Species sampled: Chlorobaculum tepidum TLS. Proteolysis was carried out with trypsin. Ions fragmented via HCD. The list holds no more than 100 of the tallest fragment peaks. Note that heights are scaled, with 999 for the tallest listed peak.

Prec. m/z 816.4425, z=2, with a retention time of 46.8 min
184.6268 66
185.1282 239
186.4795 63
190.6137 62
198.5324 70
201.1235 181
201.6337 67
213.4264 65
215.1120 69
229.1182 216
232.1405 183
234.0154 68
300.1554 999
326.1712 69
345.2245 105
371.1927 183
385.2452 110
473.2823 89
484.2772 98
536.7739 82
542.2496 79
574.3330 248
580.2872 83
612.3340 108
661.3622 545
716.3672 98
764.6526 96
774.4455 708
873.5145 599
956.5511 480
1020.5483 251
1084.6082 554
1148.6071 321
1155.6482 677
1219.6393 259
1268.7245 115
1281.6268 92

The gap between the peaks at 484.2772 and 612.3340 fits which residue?
The step is 128.0568; glutamine (Q) has residue mass 128.0586 and matches it.

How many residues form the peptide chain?
It has 15 residues.

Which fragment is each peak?
b2	185.13
int LS	201.12
y2-NH3	215.11
int LD	229.12
y2	232.14
b3	300.16
y3	345.22
y4	473.28
b5	484.28
y5	574.33
b6	612.33
y6	661.36
y7	774.45
y8	873.51
y9-CH4SO	956.55
y9	1020.55
y10-CH4SO	1084.61
y10	1148.61
y11-CH4SO	1155.65
y11	1219.64
y12-CH4SO	1268.72

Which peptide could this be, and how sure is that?
ALDLAQM(+15.99)VLSTQLGR, secure, 99%

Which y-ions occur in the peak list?
y2, y3, y4, y5, y6, y7, y8, y9, y10 and y11.

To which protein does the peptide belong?
FusA/NodT family protein (CT0376, Q8KFF1), residues 213 to 227.